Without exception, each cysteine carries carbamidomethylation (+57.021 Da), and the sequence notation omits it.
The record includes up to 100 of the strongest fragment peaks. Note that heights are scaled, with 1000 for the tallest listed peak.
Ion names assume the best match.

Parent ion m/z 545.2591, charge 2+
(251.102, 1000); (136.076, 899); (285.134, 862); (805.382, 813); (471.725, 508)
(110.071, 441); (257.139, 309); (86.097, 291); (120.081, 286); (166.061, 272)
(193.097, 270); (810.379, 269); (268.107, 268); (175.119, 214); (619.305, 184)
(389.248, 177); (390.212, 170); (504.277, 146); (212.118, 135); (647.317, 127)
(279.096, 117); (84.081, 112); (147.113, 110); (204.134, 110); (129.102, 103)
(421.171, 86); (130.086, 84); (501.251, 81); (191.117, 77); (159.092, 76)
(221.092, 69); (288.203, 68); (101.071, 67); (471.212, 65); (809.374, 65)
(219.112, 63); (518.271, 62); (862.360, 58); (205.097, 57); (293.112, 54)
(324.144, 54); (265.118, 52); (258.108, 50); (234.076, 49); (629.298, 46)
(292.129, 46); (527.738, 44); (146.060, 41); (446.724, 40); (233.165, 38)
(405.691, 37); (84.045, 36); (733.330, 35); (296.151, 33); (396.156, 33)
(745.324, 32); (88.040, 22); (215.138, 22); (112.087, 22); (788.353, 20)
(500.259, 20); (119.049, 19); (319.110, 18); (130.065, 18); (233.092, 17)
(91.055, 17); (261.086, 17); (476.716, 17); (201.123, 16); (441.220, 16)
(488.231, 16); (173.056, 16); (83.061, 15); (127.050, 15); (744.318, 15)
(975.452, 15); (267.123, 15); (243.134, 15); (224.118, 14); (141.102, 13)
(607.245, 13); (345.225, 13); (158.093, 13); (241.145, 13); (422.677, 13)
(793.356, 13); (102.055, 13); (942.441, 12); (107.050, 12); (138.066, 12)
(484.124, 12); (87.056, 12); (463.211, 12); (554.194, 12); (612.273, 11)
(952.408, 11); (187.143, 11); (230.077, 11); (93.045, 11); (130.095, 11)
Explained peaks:
175.119  y1
288.203  y2
389.248  y3
504.277  y4
619.305  y5
805.382  y6
942.441  y7
471.725  y7²⁺
285.134  b2
471.212  b3
158.093  y1-NH3
788.353  y6-NH3
463.211  y7-NH3²⁺
267.123  b2-H2O
257.139  a2
187.143  internal TI-CO
215.138  internal TI
296.151  internal HW-CO
324.144  internal HW
86.097  imm L/I
88.040  imm D
110.071  imm H
112.087  imm R-NH3
120.081  imm F
159.092  imm W
Possible sequences:
- FHWDDTIR	99%
Molecular formula: C50H68N14O14
Explained intensity: 44%
Organism: Homo sapiens
Neutral mass: 1088.504 Da
Residues whose order the peaks leave open: none

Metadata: Organism of origin: Homo sapiens. Recorded for this sample: strain: LoVo. Digestion protease: trypsin. Precursor fragmentation: HCD.